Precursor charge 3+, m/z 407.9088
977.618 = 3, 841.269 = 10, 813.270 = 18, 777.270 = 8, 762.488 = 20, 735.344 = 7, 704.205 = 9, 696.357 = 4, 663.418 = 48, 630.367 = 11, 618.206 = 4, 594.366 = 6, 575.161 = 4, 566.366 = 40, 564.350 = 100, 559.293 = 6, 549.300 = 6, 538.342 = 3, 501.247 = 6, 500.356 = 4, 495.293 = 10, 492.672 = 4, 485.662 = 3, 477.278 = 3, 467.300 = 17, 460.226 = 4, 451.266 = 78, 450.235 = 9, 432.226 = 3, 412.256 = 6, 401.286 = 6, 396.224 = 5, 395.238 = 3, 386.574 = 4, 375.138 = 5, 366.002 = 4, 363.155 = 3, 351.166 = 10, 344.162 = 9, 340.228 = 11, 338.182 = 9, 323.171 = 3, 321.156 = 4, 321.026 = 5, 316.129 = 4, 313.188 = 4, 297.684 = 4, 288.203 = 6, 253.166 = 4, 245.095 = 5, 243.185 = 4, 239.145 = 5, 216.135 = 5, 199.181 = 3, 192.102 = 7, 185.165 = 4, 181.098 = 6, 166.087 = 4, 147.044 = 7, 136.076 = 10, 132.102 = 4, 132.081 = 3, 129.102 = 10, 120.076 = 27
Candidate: M[Oxidation]PSKVVILRY (confident, 99%)
Modified residues: oxidation on M1
Chemical formula: C56H96N14O14S
Monoisotopic mass: 1220.6951 Da
Error: +7.7 ppm
Intensity explained: 50%
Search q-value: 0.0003
Organism: Homo sapiens
Measured neutral mass: 1220.705 Da
Stretches of unproven order: M1-P2, S3-K4, R9-Y10
Assigned peaks: imm(Y) (136.076); b2-CH4SO (181.098); internal SK (216.135); b2 (245.095); internal PSK (313.188); y2-NH3 (321.156); y2 (338.182); precursor-CH4SO+++ (386.574); b4-CH4SO (396.224); internal PSKV (412.256); a4 (432.226); y3 (451.266); b4 (460.226); b5-CH4SO (495.293); b5 (559.293); y4 (564.350); y5 (663.418); y6 (762.488); y8 (977.618)

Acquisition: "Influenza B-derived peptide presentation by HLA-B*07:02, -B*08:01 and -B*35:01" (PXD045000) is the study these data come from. Sample source (organism): Homo sapiens. Sample details: strain: C1R.B*35:01; material: B-lymphoblastoid cells; genotype: transfected with HLA-B*35:01; treatment: uninfected; extract: HLA class I peptides immunopurified with W6/32 antibody; fraction: pool 1. Sample preparation did not include digestion with a protease. Data were collected on Q Exactive.